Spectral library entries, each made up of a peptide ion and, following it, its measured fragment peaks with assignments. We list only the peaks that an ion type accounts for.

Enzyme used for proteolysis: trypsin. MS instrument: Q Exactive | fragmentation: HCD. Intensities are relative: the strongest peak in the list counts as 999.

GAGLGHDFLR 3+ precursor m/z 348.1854
86.0970: 704 Imm-L/I
88.0398: 30 Imm-D
101.0713: 999 a2+
110.0715: 243 Imm-H
112.0871: 25 Imm-R-NH3
120.0808: 287 Imm-F
129.0658: 431 b2+
143.1178: 496 int(GL-CO)
158.0923: 32 a3+
167.0925: 84 int(GH-CO)
171.1123: 138 int(GL)
175.1188: 205 y1+
186.0869: 35 b3+
195.0876: 144 int(GH)
228.1336: 25 int(GLG)
253.0926: 31 int(HD)
271.1772: 50 y2-NH3+
288.2035: 52 y2+
310.1139: 31 int(GHD)
344.1818: 335 y5++
365.1930: 29 int(GLGH)
372.6923: 507 y6++
429.2350: 102 y7++
435.2708: 200 y3+
448.7401: 15 y8-H2O++
457.7450: 506 y8++
550.2970: 405 y4+
687.3530: 82 y5+
744.3776: 348 y6+
Posterior probability: 99%